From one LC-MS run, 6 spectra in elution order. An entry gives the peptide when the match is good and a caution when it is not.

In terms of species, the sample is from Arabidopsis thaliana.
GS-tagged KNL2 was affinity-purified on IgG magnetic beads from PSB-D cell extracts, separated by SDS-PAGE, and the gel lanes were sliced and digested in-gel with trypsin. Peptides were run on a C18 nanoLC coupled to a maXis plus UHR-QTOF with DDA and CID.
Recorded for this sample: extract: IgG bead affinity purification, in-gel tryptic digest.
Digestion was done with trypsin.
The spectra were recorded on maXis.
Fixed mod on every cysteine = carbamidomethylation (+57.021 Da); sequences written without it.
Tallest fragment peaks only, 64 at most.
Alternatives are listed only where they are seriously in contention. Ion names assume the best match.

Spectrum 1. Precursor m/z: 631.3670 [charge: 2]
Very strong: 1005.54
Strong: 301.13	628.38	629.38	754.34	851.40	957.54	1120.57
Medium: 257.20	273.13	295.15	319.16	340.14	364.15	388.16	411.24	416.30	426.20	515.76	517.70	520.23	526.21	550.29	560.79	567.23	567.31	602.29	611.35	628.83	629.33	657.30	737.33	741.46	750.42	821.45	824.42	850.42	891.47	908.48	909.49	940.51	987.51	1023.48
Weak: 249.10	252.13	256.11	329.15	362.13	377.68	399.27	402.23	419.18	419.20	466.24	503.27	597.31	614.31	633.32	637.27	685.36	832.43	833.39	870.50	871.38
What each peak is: 550.29 y4, 750.42 y6, 821.45 y7, 908.48 y8, 1005.54 y9, 503.27 y9++, 567.31 y10++, 257.20 b2, 402.23 y7-H2O++, 891.47 y8-NH3, 987.51 y9-H2O
Likeliest peptide: KKPSASIFLDR 99%

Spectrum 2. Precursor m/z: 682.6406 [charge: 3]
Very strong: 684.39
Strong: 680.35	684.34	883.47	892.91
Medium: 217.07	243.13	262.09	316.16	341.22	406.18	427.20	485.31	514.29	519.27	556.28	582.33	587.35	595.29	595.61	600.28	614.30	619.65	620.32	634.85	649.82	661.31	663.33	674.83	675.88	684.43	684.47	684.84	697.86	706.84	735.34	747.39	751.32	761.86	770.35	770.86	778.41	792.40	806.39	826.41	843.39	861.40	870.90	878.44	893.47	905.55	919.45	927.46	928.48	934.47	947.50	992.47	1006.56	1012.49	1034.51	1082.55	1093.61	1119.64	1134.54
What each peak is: 582.33 y5, 826.41 y7, 1012.49 y8, 735.34 y12++, 770.86 y13++, 892.91 y15++, 595.61 y15+++, 262.09 b2, 680.35 y6-NH3, 761.86 y13-H2O++, 661.31 parent-CH4SO+++
Likeliest peptide: M(ox)NPFAEQEAWEDHQIGK 90%

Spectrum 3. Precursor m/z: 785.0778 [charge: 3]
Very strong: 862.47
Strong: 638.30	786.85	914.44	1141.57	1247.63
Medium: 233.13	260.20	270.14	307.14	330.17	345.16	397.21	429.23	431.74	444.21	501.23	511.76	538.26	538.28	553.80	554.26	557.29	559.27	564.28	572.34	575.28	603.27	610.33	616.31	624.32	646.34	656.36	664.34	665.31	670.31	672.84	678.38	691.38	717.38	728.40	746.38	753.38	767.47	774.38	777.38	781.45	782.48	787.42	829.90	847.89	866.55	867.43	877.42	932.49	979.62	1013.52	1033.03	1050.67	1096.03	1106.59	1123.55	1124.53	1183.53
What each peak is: 260.20 y2, 538.28 y4, 862.47 y8, 431.74 y8++, 1106.59 y10, 553.80 y10++, 1247.63 b12, 624.32 b12++, 672.84 b13++, 746.38 b14++, 270.14 b3-H2O, 664.34 b13-NH3++, 603.27 PGGLYD internal
Likeliest peptide: VTSPILHDNVGNPFPGGLYDLK 60%; else another sequence or form 40%

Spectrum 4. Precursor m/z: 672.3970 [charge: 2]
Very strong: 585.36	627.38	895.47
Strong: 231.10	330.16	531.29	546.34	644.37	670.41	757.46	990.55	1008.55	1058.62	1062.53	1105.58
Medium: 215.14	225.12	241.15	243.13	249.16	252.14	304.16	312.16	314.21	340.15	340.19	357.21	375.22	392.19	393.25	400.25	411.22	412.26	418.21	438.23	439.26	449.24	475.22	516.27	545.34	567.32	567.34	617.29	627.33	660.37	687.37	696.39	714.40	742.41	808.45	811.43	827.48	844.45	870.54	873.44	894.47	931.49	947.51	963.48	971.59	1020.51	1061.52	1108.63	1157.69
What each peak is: 304.16 y2, 418.21 y3, 531.29 y4, 644.37 y5, 757.46 y6, 870.54 y7, 971.59 y8, 1058.62 y9, 1157.69 y10
Likeliest peptide: SVVSTILLINER 99%

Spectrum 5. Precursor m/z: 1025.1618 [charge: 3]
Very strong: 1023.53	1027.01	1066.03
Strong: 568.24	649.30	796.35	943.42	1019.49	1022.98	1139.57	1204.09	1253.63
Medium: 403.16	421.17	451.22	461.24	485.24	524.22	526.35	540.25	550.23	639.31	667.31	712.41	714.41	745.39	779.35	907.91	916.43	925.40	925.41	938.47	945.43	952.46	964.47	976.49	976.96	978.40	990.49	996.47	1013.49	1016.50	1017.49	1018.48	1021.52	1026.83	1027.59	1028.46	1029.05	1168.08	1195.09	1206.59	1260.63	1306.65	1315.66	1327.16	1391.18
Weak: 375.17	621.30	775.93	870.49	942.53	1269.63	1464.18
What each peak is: 1066.03 y20++, 1139.57 y21++, 1204.09 y22++, 1253.63 y23++, 1327.16 y24++, 1391.18 y26++, 421.17 b4, 568.24 b5, 667.31 b6, 796.35 b7, 943.42 b8, 1464.18 b27++, 1195.09 y22-H2O++, 403.16 b4-H2O, 550.23 b5-H2O, 649.30 b6-H2O, 925.41 b8-H2O, 540.25 a5, 639.31 a6, 1019.49 parent-NH3+++
Likeliest peptide: EYGAFVEFPGGQQGLLHMSELSHEPVSK 90%

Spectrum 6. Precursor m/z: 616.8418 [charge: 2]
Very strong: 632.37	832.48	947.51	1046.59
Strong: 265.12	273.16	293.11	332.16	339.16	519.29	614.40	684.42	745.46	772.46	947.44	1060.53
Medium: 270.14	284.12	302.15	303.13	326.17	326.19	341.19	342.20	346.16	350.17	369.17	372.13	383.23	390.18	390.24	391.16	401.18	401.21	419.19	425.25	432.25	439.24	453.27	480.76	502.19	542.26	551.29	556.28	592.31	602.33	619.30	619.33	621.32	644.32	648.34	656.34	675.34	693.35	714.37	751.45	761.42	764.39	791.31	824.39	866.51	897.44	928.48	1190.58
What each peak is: 432.25 y4, 519.29 y5, 632.37 y6, 745.46 y7, 832.48 y8, 947.51 y9, 1046.59 y10, 401.21 b4
Likeliest peptide: SVVDSILSGVTR 90%